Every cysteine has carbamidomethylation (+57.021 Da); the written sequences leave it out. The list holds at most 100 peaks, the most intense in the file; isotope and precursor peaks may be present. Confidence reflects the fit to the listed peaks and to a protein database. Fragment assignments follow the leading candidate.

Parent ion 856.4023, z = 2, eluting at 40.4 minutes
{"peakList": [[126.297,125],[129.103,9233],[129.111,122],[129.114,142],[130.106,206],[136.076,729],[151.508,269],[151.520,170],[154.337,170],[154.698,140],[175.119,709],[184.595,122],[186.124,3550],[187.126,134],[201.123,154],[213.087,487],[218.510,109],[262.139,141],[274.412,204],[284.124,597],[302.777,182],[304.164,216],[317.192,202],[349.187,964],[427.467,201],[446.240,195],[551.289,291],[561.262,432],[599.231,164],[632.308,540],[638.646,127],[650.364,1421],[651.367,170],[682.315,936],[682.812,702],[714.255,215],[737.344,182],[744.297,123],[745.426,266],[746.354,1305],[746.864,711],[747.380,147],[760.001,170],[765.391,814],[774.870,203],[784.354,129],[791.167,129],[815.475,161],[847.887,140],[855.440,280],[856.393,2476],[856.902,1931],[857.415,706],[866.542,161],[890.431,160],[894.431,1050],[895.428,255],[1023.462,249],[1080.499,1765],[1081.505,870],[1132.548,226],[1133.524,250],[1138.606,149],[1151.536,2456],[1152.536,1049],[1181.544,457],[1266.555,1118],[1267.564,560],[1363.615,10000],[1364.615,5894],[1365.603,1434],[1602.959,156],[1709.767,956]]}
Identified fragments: y1 +R 175.119, y3 +AA 317.192, y5 +YA 551.289, y6 +V 650.364, y7 +D 765.391, y8 +E 894.431, y9 +E 1023.462, y10 +G 1080.499, y11 +A 1151.536, y12 +D 1266.555, y13 +P 1363.615, y13 2+ 682.315, y14 2+ +K 746.354, y15 2+ +G 774.870, b3 +YGK 349.187, b4 +P 446.240, b5 +D 561.262, b6 +A 632.308, y7-H2O 747.380, y11-H2O 1133.524, y14-H2O 2+ 737.344, parent-NH3 2+ 847.887, int. GK 186.124, int. PD 213.087, int. PDA 284.124, int. PDAGEE 599.231, R immonium 129.114, Y immonium 136.076, int. GK isotope 187.126, y6 isotope 651.367, y13 2+ isotope 682.812, y8 isotope 895.428, y10 isotope 1081.505, y11 isotope 1152.536, y12 isotope 1267.564, y13 isotope 1364.615
Leading candidate: YGKPDAGEEDVYAAAR, confident
Mods: none | Chemical formula: C74H110N20O27 | Theoretical neutral mass: 1710.7849 Da | Error: +3.0 ppm | Explained intensity: 64% | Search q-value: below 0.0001 | Order not fixed by the main ion series: Y12-A13

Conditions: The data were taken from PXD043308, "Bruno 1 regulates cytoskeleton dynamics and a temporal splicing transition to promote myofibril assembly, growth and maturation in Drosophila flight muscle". The sample was prepared from Drosophila melanogaster. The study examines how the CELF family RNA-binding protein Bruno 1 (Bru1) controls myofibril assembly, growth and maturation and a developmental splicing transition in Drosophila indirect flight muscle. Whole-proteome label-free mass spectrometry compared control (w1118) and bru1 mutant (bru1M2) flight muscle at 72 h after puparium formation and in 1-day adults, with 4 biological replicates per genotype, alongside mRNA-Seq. Proteolytic enzyme: trypsin. The measurements used Q Exactive HF as the mass spectrometer and HCD for fragmentation.